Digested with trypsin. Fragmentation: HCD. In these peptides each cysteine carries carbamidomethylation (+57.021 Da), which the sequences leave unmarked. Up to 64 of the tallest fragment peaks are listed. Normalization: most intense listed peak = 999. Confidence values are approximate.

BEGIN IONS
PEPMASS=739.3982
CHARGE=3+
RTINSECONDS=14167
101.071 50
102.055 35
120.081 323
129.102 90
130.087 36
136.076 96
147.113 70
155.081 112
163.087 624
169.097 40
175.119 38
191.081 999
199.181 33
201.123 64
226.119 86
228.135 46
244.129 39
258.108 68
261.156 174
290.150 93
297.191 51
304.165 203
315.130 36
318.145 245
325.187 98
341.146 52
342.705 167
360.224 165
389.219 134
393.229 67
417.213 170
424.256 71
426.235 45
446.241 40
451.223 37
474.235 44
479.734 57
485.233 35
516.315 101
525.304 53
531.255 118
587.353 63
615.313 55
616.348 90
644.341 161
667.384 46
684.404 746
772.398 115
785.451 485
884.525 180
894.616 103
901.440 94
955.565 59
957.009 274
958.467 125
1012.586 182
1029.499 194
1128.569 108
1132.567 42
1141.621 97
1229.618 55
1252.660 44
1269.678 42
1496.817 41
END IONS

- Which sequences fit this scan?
  (carb)-FLPGYVGGIQEGAVTPAGVVNK, probability 0.99

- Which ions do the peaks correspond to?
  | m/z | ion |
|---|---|
| 147.113 | y1 |
| 261.156 | y2 |
| 360.224 | y3 |
| 516.315 | y5 |
| 587.353 | y6 |
| 684.404 | y7 |
| 342.705 | y7(2+) |
| 785.451 | y8 |
| 393.229 | y8(2+) |
| 884.525 | y9 |
| 955.565 | y10 |
| 1012.586 | y11 |
| 1141.621 | y12 |
| 1269.678 | y13 |
| 1496.817 | y16 |
| 957.009 | y20(2+) |
| 191.081 | b1 |
| 304.165 | b2 |
| 129.102 | y1-H2O |
| 130.087 | y1-NH3 |
| 244.129 | y2-NH3 |
| 1252.660 | y13-NH3 |
| 163.087 | a1 |
| 155.081 | internal PG |
| 169.097 | internal PA |
| 201.123 | internal VT |
| 226.119 | internal PAG |
| 228.135 | internal GGI |
| 258.108 | internal QE |
| 315.130 | internal QEG |
| 318.145 | internal PGY |
| 325.187 | internal PAGV |
| 417.213 | internal PGYV |
| 424.256 | internal PAGVV |
| 474.235 | internal PGYVG |
| 531.255 | internal PGYVGG |
| 101.071 | imm. Q |
| 102.055 | imm. E |
| 120.081 | imm. F |
| 136.076 | imm. Y |

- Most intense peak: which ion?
  Peak at m/z 191.081, assigned b1: the first residue (F), charge 1+.

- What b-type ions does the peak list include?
  b1 and b2.